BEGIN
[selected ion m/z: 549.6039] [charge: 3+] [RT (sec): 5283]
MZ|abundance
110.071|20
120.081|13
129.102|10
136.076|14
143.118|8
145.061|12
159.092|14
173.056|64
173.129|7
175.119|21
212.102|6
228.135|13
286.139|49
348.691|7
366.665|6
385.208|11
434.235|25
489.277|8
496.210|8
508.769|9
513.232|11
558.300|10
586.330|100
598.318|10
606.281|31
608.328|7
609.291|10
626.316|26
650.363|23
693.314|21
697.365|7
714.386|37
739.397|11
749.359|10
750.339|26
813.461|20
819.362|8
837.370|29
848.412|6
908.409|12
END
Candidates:
  NPVSDLLASGSGDSTAR, probability 99%
Molecular formula: C66H111N21O28 | Intensity explained: 35% | Precursor neutral mass: 1645.790 Da | Specificity: one end was not made by the enzyme | Order taken from the database: N1-P2, V3-D5, G12-D13, S14-A16
Ion assignments:
  175.12 y1
  212.10 b2
  366.67 y8-H2O++
  434.24 y4
  496.21 b5-NH3
  513.23 b5
  598.32 a6
  606.28 y6
  609.29 b6-NH3
  626.32 b6
  693.31 y7
  739.40 b7
  750.34 y8
  819.36 y9-H2O
  837.37 y9
  908.41 y10

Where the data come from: Organism: Mus musculus. Experimental condition: strain: Flp-In T-REx 293; material: cells; genotype: TBLR1 knockout; treatment: bait: wild-type TBLR1-mCherry. Proteins were proteolysed with trypsin. Precursor fragmentation: HCD.